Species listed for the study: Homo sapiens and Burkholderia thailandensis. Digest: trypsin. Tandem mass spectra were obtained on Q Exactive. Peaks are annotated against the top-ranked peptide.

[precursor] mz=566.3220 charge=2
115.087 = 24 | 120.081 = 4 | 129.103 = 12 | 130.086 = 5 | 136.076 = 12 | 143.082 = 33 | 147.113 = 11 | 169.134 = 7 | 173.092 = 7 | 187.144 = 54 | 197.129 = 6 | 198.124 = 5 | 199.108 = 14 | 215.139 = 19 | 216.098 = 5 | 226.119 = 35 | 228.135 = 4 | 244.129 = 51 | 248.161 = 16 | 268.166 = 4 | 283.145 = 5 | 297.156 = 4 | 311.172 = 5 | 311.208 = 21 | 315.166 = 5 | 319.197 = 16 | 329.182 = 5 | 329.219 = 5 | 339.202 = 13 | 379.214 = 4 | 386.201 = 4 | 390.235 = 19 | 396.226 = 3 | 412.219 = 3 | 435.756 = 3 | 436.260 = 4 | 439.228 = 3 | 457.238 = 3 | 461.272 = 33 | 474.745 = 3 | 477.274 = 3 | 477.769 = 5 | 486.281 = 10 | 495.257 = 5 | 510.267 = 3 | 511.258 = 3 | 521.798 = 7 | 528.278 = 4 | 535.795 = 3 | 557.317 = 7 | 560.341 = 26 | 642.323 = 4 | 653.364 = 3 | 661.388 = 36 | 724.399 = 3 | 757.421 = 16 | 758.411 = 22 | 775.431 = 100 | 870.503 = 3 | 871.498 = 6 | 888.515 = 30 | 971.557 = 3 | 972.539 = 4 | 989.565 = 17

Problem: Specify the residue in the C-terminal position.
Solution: Lysine, symbol K.

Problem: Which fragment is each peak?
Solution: y8 = 775.431, int. TL-CO = 187.144, b3 = 244.129, y7 = 661.388, b3-H2O = 226.119, y5 = 461.272, b2 = 143.082, y9 = 888.515, y6 = 560.341, a2 = 115.087, y8-NH3 = 758.411, int. TL = 215.139, y4 = 390.235, y10 = 989.565, y3 = 319.197, y2 = 248.161, y8-H2O = 757.421, b4-H2O = 339.202, y1-H2O = 129.103, y1 = 147.113, y10-H2O 2+ = 486.281, int. AT = 173.092, y11-H2O 2+ = 521.798, prec-H2O 2+ = 557.317, int. TL-H2O = 197.129, int. NT = 216.098, int. TLN = 329.182, int. NTV = 315.166, y1-NH3 = 130.086, int. TLN-H2O = 311.172, int. NTV-H2O = 297.156, y10-NH3 = 972.539, y8-H2O 2+ = 379.214, int. NTVA = 386.201, int. LN = 228.135, b8-H2O = 724.399, y9-H2O 2+ = 435.756, y10-H2O = 971.557, y9-H2O = 870.503, b7-H2O = 653.364

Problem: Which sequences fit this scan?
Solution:
  AATLNTVAAATK (0.99)

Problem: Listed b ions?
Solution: b2 and b3.

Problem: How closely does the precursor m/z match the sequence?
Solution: Calc. m/z 566.3220, error -0.1 ppm.

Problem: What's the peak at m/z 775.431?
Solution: At m/z 775.431: y8, corresponding to the last 8 residues (NTVAAATK), charge 1+.

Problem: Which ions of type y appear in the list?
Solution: y1, y2, y3, y4, y5, y6, y7, y8, y9 and y10.